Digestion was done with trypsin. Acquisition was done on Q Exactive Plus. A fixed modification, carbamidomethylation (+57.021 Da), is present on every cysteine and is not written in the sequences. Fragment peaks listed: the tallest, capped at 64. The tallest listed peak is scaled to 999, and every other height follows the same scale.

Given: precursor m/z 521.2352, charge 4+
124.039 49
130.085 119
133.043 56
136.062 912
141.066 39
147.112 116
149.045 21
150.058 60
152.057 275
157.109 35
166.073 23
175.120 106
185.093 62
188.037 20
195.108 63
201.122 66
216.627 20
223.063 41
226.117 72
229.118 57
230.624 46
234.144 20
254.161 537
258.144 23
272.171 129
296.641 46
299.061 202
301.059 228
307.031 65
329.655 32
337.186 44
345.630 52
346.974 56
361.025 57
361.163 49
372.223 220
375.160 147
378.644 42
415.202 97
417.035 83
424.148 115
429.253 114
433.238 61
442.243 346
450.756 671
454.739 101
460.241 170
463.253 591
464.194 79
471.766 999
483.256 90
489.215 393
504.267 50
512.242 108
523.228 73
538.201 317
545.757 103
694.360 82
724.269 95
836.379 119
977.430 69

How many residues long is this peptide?
17 residues in total.

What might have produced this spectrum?
RPS(ph)HCELDLAEGHQPQK [0.99]

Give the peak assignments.
147.112 y1, 372.223 y3, 694.360 y6, 504.267 y9++, 254.161 b2, 424.148 b6++, 538.201 b8++, 130.085 y1-NH3, 258.144 y2-NH3, 483.256 y4-NH3, 460.241 b4-H3PO4, 230.624 b4-H3PO4++, 375.160 b6-H3PO4++, 977.430 b8-H3PO4, 489.215 b8-H3PO4++, 545.757 b9-H3PO4++, 133.043 immonium C(cam)

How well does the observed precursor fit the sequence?
Calculated m/z 521.2360 implies an error of -1.6 ppm.

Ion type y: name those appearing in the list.
y1, y3, y6 and y9.

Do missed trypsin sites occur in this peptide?
Missed sites: 0.

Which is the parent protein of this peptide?
Protein lyl-1 (LYL1, P12980), residues 132 to 148.